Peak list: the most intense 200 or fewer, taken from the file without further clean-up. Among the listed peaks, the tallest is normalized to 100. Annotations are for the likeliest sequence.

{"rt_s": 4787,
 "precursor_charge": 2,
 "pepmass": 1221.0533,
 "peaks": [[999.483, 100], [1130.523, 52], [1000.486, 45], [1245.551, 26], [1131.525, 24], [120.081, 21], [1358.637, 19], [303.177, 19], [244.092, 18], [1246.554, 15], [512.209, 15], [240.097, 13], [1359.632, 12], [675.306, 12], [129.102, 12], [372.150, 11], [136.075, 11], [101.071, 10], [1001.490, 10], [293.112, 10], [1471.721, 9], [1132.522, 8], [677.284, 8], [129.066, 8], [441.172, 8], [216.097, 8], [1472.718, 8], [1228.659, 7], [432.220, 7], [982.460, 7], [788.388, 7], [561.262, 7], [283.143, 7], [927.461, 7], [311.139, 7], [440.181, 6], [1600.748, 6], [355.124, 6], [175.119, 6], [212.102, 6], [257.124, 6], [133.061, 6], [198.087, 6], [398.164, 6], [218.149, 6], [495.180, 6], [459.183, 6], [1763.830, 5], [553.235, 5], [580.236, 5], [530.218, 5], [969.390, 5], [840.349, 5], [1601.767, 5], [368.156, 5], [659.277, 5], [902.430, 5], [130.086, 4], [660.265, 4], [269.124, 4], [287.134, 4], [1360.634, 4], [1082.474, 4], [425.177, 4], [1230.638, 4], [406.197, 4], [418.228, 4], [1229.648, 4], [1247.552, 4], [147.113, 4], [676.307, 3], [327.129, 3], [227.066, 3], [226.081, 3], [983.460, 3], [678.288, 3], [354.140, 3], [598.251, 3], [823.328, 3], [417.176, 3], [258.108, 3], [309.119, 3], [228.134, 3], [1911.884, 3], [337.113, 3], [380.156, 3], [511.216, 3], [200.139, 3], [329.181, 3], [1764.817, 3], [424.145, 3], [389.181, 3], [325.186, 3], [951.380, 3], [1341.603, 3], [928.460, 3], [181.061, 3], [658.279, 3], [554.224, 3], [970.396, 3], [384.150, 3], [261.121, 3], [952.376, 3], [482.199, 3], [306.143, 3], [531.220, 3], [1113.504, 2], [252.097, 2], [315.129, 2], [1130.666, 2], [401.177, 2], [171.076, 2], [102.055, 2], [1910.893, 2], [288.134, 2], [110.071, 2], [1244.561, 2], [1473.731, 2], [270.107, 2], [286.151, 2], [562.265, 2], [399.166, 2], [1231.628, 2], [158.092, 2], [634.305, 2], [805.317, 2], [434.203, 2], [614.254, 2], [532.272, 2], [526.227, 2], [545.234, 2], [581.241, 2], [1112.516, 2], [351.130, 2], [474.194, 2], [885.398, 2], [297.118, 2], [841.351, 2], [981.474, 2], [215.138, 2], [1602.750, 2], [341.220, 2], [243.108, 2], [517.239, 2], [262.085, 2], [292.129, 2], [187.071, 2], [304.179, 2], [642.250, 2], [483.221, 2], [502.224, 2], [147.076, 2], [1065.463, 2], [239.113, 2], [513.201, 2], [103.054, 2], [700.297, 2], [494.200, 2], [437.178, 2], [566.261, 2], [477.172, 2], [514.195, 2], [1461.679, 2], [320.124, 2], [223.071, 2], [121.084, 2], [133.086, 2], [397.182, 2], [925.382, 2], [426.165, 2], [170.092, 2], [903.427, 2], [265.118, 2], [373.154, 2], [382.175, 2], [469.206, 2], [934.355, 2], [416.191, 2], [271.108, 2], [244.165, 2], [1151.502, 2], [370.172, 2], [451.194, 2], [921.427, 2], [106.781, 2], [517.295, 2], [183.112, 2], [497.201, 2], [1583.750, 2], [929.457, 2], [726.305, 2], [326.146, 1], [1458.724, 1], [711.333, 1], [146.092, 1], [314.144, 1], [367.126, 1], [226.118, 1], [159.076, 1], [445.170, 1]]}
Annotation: imm(Q) at 101.071, imm(E) at 102.055, imm(F) at 120.081, imm(F) iso1 at 121.084, imm(Y) at 136.075, y1-NH3 at 158.092, SA internal at 159.076, y1 at 175.119, NL-CO internal at 200.139, PN internal at 212.102, a2 at 216.097, b2-H2O at 226.081, b2-NH3 at 227.066, NL internal at 228.134, EQ-H2O internal at 240.097, b2 at 244.092, QQ internal at 257.124, EQ internal at 258.108, YE-CO internal at 265.118, QSA-H2O internal at 269.124, FY-CO internal at 283.143, y2-NH3 at 286.151, QSA internal at 287.134, SAF-H2O internal at 288.134, YE internal at 293.112, y2 at 303.177, y2 iso1 at 304.179, SAF internal at 306.143, FY internal at 311.139, PNL internal at 325.186, b3-H2O at 354.140, b3-NH3 at 355.124, b3 at 372.150, b3 iso1 at 373.154, AFY internal at 382.175, YEI internal at 406.197, y3 at 432.220, QSAF internal at 434.203, FYE internal at 440.181, b4-H2O at 441.172, b4 at 459.183, SAFY internal at 469.206, a5 at 502.224, AFYE internal at 511.216, b5-H2O at 512.209, b5 at 530.218, b5 iso1 at 531.220, y4 at 561.262, y4 iso1 at 562.265, y5-NH3 at 658.279, b6-H2O at 659.277, b6-NH3 at 660.265, y5 at 675.306, y5 iso1 at 676.307, b6 at 677.284, b6 iso1 at 678.288, y6 at 788.388, b7-NH3 at 823.328, b7 at 840.349, b7 iso1 at 841.351, y7-NH3 at 885.398, y7 at 902.430, y7 iso1 at 903.427, b8-H2O at 951.380, b8-H2O iso1 at 952.376, b8 at 969.390, b8 iso1 at 970.396, y8-H2O at 981.474, y8-NH3 at 982.460, y8-NH3 iso1 at 983.460, y8 at 999.483, y8 iso1 at 1000.486, y8 iso2 at 1001.490, b9 at 1082.474, y9-H2O at 1112.516, y9-NH3 at 1113.504, y9 at 1130.523, y9 iso1 at 1131.525, y9 iso2 at 1132.522, y10 at 1245.551, y10 iso1 at 1246.554, y10 iso2 at 1247.552, y11-NH3 at 1341.603, y11 at 1358.637, y11 iso1 at 1359.632, y11 iso2 at 1360.634, y12 at 1471.721, y12 iso1 at 1472.718, y12 iso2 at 1473.731, y13 at 1600.748, y14 at 1763.830, y15 at 1910.893, y15 iso1 at 1911.884
Best hit: DQQSAFYEILN(deam)MPNLNEEQR via the M+1 peak
Chance of being right: 90%
Other contenders: -
Elemental formula: C104H158N28O38S
Intensity explained: 72%
Organism: Staphylococcus aureus
Order taken from the database: D1-Q2

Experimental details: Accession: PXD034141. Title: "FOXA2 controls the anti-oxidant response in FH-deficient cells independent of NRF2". The sample was obtained from Mus musculus. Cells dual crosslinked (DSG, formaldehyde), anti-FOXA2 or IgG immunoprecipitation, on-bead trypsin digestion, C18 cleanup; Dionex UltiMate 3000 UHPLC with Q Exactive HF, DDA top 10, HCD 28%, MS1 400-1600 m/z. Conditions of this sample: strain: Fh1fl/fl cell line; material: cells; genotype: wild type (Fh1 floxed); treatment: normal IgG pull-down; time: 48 hours culture; extract: RIME immunoprecipitation, on-bead tryptic digest. Digestion protease: trypsin. Measured on Q Exactive HF (HCD).